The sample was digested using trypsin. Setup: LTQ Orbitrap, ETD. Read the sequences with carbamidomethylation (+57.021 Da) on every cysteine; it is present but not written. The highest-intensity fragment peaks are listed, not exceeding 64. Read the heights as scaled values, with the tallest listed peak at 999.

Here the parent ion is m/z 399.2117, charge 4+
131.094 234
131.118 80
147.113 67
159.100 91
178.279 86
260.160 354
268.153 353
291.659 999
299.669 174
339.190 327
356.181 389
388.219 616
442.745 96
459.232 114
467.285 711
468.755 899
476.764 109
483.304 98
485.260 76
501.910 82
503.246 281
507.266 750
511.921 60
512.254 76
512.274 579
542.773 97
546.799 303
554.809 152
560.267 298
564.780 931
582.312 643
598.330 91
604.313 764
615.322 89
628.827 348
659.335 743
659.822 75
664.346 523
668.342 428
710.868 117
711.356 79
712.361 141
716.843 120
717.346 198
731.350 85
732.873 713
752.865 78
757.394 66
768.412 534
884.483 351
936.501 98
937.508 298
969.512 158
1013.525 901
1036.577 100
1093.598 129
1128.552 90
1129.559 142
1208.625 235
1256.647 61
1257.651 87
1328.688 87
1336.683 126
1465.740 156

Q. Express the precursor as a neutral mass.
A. Taking the proton mass 1.00728 off the m/z and then multiplying by 4 gives 1592.818 Da.

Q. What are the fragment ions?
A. y1 +K (147.11); y4 +KAH (483.30); y5 +D (598.33); z1 +K (131.09); z2 +H (268.15); z3 +A (339.19); z4 +K (467.29); z5 +D (582.31); z5²⁺ (291.66); z6 +E (711.36); z6²⁺ (356.18); z8 +KP (936.50); z8²⁺ (468.76); z10²⁺ +GV (546.80); z11²⁺ +D (604.31); z12²⁺ +Q (668.34); c1 +I (131.12); c2 +E (260.16); c3 +Q (388.22); c4 +D (503.25); c5 +G (560.27); c6 +V (659.34); c8 +KP (884.48); c8²⁺ (442.75); c9 +E (1013.53); c9²⁺ (507.27); c10 +D (1128.55); c10²⁺ (564.78); c11 +K (1256.65); c11²⁺ (628.83); c12²⁺ +A (664.35); c13²⁺ +H (732.87); z6+H (712.36); z8+H (937.51); z9+H (1036.58); z10+H (1093.60); z11+H (1208.63); z12+H (1336.68); c11 iso1 (1257.65)

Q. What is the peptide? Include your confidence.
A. {"IEQDGVKPEDKAHK": 0.99}

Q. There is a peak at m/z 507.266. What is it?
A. The m/z 507.266 peak is c9²⁺, meaning the first 9 residues (IEQDGVKPE), charge 2+.

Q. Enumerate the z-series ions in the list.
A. z1, z2, z3, z4, z5, z6, z8, z10, z11 and z12.

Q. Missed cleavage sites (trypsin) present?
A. It contains 1, located after K11.